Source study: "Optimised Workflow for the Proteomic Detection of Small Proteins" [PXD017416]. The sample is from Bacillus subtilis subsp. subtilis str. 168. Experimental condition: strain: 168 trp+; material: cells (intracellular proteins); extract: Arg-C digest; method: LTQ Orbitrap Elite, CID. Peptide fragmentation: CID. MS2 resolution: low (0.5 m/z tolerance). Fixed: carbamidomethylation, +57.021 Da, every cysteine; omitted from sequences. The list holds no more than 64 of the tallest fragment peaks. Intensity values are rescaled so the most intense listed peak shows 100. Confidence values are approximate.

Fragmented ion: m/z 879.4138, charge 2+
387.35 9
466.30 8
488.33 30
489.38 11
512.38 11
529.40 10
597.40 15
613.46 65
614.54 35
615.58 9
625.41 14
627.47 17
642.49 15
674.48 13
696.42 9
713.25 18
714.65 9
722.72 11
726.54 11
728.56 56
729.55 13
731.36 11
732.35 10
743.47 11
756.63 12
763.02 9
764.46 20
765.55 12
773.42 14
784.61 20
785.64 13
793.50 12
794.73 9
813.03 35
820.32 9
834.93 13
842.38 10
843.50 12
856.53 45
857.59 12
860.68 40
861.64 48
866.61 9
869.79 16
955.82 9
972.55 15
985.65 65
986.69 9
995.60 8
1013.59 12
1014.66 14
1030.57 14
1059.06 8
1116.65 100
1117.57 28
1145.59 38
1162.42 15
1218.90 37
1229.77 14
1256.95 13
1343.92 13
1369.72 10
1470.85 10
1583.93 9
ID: IDGENIMEQDPVELR - 0.99
Mods: none | Theoretical neutral mass: 1756.8302 Da | Explained intensity: 48% | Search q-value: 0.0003 | Protein: Glycine betaine/carnitine/choline transport ATP-binding protein OpuCA (opuCA, O34992) | Species: Bacillus subtilis | Measured neutral mass: 1756.813 Da | Termini: one end was not made by the enzyme | Residues the ladder does not order: I1-N5, P11-E13
Fragment ions:
387.35,a4
512.38,b5-NH3
529.40,b5
613.46,y5
614.54,y5 M+1
625.41,b6-NH3
642.49,b6
728.56,y6
729.55,y6 M+1
773.42,b7
856.53,y7
857.59,y7 M+1
985.65,y8
986.69,y8 M+1
1013.59,b9-NH3
1030.57,b9
1116.65,y9
1117.57,y9 M+1
1145.59,b10
1229.77,y10
1470.85,b13
1583.93,b14